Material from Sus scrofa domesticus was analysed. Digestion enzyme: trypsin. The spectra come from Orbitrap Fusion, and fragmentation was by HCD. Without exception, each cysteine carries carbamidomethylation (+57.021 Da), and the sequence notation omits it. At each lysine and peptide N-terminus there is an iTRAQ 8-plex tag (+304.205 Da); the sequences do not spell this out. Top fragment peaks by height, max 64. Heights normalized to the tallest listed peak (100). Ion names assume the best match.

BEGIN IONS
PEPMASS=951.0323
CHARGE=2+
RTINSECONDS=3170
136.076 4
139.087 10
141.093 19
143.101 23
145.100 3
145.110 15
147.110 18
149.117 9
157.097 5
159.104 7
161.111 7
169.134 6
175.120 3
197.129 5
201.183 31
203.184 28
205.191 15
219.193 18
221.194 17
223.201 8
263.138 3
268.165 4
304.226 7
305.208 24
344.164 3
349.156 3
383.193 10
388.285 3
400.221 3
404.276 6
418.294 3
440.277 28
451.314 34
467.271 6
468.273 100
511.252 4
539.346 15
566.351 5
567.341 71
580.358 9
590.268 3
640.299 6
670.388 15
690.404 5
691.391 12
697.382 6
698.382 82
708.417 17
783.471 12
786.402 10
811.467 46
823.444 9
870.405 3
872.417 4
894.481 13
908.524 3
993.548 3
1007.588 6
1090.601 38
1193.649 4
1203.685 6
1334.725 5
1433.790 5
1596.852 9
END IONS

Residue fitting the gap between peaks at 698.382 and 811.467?
The distance between the peaks is 113.085, which fits the residue mass of leucine or isoleucine (L/I), 113.084.

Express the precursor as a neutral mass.
1900.050 Da, where the mass equals 2 times (m/z − 1.00728).

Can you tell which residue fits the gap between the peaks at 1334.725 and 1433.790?
The gap amounts to 99.065; the matching residue is valine (V) at residue mass 99.068.

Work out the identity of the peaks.
451.314 y1 +K
580.358 y2 +E
708.417 y3 +Q
823.444 y4 +D
894.481 y5 +A
993.548 y6 +V
1090.601 y7 +P
1203.685 y8 +L
1334.725 y9 +M
1433.790 y10 +V
468.273 b1 +Y
567.341 b2 +V
698.382 b3 +M
811.467 b4 +L
908.524 b5 +P
1007.588 b6 +V
1193.649 b8 +AD
690.404 y3-H2O
691.391 y3-NH3
440.277 a1
539.346 a2
670.388 a3
783.471 a4
169.134 int PV-CO
197.129 int PV
268.165 int PVA
383.193 int PVAD
511.252 int PVADQ
136.076 imm(Y)

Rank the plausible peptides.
{"YVMLPVADQEK": "99%"}

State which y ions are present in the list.
y1, y2, y3, y4, y5, y6, y7, y8, y9 and y10.

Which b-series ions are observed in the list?
b1, b2, b3, b4, b5, b6 and b8.

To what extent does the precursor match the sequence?
Compared with the calculated m/z (951.0367), the error amounts to -4.7 ppm.